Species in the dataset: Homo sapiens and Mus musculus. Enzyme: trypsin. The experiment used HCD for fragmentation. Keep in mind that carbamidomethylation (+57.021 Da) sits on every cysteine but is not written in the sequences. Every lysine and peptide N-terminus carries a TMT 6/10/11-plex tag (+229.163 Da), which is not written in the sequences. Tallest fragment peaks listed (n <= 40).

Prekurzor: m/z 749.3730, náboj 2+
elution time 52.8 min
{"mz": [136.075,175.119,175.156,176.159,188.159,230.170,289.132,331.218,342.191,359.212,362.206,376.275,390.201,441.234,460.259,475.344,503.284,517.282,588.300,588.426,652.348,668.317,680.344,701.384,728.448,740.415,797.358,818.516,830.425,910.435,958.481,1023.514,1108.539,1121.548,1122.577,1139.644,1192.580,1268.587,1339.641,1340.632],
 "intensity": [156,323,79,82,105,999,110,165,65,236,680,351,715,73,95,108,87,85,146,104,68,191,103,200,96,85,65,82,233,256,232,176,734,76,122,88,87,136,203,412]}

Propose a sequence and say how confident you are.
{"CPTLEQYAMR": 0.99}

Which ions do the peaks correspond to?
y1+ at 175.119 | y5+ at 668.317 | y6+ at 797.358 | y7+ at 910.435 | y9+ at 1108.539 | b1+ at 390.201 | b3+ at 588.300 | b4+ at 701.384 | b5+ at 830.425 | b6+ at 958.481 | b7+ at 1121.548 | b8+ at 1192.580 | y2-NH3+ at 289.132 | a1+ at 362.206 | internal PTLE at 441.234 | Imm-Y at 136.075 | cleaved tag at 230.170

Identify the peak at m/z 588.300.
Peak at m/z 588.300, assigned b3+: the first 3 residues (CPT), charge 1+.

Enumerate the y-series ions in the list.
y1, y5, y6, y7 and y9.